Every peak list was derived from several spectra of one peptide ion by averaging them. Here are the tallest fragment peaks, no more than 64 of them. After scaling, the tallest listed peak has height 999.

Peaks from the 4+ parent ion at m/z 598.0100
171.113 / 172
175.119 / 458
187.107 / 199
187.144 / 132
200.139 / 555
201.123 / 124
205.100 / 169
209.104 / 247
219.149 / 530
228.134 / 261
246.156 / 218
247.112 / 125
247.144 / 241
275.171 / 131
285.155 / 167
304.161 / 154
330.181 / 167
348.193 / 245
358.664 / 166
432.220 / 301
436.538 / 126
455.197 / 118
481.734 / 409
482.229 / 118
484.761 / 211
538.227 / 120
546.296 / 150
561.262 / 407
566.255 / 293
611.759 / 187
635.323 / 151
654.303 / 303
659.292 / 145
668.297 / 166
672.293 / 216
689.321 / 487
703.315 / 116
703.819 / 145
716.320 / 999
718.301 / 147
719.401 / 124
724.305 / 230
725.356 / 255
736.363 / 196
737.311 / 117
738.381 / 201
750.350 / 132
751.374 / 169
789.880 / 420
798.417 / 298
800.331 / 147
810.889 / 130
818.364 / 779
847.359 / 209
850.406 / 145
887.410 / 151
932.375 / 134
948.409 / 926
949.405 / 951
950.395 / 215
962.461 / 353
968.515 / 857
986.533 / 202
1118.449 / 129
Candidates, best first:
#1 IGEVHDGAATM[Carbamidomethyl]DWMEQEQER (leaning, 65%)
#2 [Carbamidomethyl]-IGEVHDGAATMDWMEQEQER (doubtful, 10%)
#3 IGEVHDGAATMD[Carbamidomethyl]WMEQEQER (doubtful, 5%)
#4 another sequence or form (doubtful, 20%)
From protein: Elongation factor G (fusA, P0A6M8); Species: Escherichia coli
Matched peaks under the best match:
171.113 / 172 [b2]
175.119 / 458 [y1]
187.107 / 199 [?]
187.144 / 132 [?]
200.139 / 555 [?]
201.123 / 124 [?]
205.100 / 169 [?]
209.104 / 247 [?]
219.149 / 530 [?]
228.134 / 261 [?]
246.156 / 218 [?]
247.112 / 125 [?]
247.144 / 241 [?]
275.171 / 131 [?]
285.155 / 167 [?]
304.161 / 154 [y2]
330.181 / 167 [?]
348.193 / 245 [?]
358.664 / 166 [?]
432.220 / 301 [y3]
436.538 / 126 [?]
455.197 / 118 [?]
481.734 / 409 [?]
482.229 / 118 [?]
484.761 / 211 [?]
538.227 / 120 [?]
546.296 / 150 [?]
561.262 / 407 [y4]
566.255 / 293 [?]
611.759 / 187 [?]
635.323 / 151 [?]
654.303 / 303 [?]
659.292 / 145 [?]
668.297 / 166 [?]
672.293 / 216 [y5-NH3]
689.321 / 487 [y5]
703.315 / 116 [?]
703.819 / 145 [?]
716.320 / 999 [?]
718.301 / 147 [?]
719.401 / 124 [?]
724.305 / 230 [?]
725.356 / 255 [?]
736.363 / 196 [?]
737.311 / 117 [?]
738.381 / 201 [?]
750.350 / 132 [?]
751.374 / 169 [?]
789.880 / 420 [?]
798.417 / 298 [?]
800.331 / 147 [?]
810.889 / 130 [?]
818.364 / 779 [y6]
847.359 / 209 [?]
850.406 / 145 [b9]
887.410 / 151 [?]
932.375 / 134 [y7-NH3]
948.409 / 926 [?]
949.405 / 951 [y7]
950.395 / 215 [y7 M+1]
962.461 / 353 [?]
968.515 / 857 [?]
986.533 / 202 [?]
1118.449 / 129 [y8-NH3]

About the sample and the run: The sample under study is from Escherichia coli. Fragmented using HCD.